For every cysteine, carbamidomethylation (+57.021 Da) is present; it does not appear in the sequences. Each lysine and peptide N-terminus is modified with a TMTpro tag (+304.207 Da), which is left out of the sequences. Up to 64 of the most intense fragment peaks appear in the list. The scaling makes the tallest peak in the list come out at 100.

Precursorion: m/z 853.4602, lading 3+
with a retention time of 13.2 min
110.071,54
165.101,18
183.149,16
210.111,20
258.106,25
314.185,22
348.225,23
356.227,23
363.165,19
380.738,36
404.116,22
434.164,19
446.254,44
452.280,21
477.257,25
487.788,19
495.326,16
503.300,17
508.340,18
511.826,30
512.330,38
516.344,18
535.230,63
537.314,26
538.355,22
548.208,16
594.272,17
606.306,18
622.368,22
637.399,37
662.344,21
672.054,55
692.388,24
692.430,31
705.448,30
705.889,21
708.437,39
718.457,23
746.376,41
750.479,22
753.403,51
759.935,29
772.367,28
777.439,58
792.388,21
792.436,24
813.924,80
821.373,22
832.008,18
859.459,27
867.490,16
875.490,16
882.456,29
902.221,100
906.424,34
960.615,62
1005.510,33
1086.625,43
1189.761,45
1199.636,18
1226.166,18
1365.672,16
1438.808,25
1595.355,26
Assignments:
  637.399 y2 +WK
  750.479 y3 +I
  960.615 y5 +PL
  777.439 y10++
  477.257 b2 +DG
  792.388 b4 +WE
  906.424 b5 +N
  1005.510 b6 +V
  1438.808 y9-H2O
  875.490 y12-NH3++
  110.071 imm H
Possible sequences:
1. DGWENVPPFDHPLIWK (90%)
Modifications: only the fixed ones
Theoretical neutral mass: 2557.3615 Da
Precursor error: -1.1 ppm
Backbone bonds with an ion: 7 of 15
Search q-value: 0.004
Source protein: Serine dehydratase-like (SDSL, Q96GA7)
Location: 134-149
Protein's organism: Homo sapiens
Measured neutral mass: 2557.359 Da

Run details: The sample derives from Homo sapiens. Experimental condition: run type: fraction series; material: spinal cord tissue; extract: high-pH reversed-phase peptide fraction; fraction: 06. Proteins were cut into peptides with trypsin. Spectra from Orbitrap Astral, fragmentation method HCD.